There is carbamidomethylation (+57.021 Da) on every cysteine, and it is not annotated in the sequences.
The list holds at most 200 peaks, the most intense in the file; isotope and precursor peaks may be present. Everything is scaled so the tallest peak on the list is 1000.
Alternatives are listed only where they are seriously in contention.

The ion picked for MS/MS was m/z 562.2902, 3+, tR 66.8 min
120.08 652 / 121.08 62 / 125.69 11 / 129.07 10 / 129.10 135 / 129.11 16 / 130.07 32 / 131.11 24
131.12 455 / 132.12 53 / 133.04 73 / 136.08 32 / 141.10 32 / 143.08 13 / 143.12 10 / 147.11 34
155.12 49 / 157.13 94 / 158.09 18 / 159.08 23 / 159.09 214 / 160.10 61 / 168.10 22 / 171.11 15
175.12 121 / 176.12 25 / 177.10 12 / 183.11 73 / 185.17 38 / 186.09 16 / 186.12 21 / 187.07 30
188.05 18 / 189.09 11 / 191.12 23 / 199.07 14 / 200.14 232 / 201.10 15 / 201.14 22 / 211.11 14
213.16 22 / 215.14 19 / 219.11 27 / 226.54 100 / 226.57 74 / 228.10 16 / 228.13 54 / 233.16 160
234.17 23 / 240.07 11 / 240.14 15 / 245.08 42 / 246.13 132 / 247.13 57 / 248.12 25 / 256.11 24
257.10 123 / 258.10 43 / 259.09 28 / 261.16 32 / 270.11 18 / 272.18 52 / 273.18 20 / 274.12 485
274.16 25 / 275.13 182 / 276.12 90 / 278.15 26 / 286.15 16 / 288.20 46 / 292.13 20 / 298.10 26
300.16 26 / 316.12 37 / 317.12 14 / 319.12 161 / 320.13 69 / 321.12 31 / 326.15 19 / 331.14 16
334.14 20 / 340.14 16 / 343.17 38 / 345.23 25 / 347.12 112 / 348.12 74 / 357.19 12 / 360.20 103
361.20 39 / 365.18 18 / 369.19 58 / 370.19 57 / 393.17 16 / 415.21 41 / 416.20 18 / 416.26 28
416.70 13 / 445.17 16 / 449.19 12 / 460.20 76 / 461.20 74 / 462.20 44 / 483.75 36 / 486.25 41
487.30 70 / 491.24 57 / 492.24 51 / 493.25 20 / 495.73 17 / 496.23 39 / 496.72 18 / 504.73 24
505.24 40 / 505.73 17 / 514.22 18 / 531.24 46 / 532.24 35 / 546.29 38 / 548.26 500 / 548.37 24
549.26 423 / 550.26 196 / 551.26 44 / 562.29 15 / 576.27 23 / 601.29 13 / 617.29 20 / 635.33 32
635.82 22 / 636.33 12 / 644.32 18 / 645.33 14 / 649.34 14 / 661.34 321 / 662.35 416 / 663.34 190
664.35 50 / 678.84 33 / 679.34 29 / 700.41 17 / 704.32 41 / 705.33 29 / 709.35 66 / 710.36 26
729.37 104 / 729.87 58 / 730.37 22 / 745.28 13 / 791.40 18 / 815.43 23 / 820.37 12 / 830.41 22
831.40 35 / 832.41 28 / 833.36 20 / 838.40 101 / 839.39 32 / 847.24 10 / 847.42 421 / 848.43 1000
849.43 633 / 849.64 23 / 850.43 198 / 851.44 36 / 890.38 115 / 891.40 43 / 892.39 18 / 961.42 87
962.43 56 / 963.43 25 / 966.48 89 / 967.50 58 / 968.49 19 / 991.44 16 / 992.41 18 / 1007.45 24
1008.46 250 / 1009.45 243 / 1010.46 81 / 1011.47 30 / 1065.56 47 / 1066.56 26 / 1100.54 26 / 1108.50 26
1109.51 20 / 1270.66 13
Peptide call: NITSGFVKEYEELR
Confidence in the match: confident
Also possible: nothing close
Mass error: +1.2 ppm | Matched intensity: 16% | Backbone bonds with an ion: 10 of 13 | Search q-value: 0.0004 | Protein match: Methyl-accepting chemotaxis protein (Ferpe_1352, H9UD36) | Protein positions: 364-377 | Organism: Fervidobacterium pennivorans | Observed mass: 1683.849 Da
Annotation: imm F at 120.08 | imm F isotope at 121.08 | imm R at 129.11 | imm Y at 136.08 | y1-NH3 at 158.09 | y1 at 175.12 | y1 isotope at 176.12 | a2 at 200.14 | a2 isotope at 201.14 | b2-NH3 at 211.11 | b2 at 228.13 | y2 at 288.20 | y7++ at 483.75 | y4 at 546.29 | p+++ at 562.29 | y10++ at 635.33 | y11++ at 678.84 | y11++ isotope at 679.34 | y5 at 709.35 | y5 isotope at 710.36 | y12++ at 729.37 | y12++ isotope at 729.87 | y12++ 2nd isotope at 730.37 | y6-H2O at 820.37 | y6 at 838.40 | y6 isotope at 839.39 | y7 at 966.48 | y7 isotope at 967.50 | y8 at 1065.56 | y8 isotope at 1066.56
Another precursor seems to contribute: FLEDAFAGESMAHMK (3+, m/z 561.92): y1 at 147.11 | b2 at 261.16 | y2 at 278.15 | y3 at 415.21 | y4 at 486.25 | b5 at 576.27 | y5 at 617.29 | y6 at 704.32 | y7 at 833.36 | y8 at 890.38 | y9 at 961.42

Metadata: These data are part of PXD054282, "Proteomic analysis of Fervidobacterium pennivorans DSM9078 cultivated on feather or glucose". The material is from Fervidobacterium pennivorans DSM 9078. Sample conditions: strain: DSM 9078; genome: CP003260. Enzymatic digestion was performed using trypsin. Analysis was carried out on Orbitrap Exploris 480.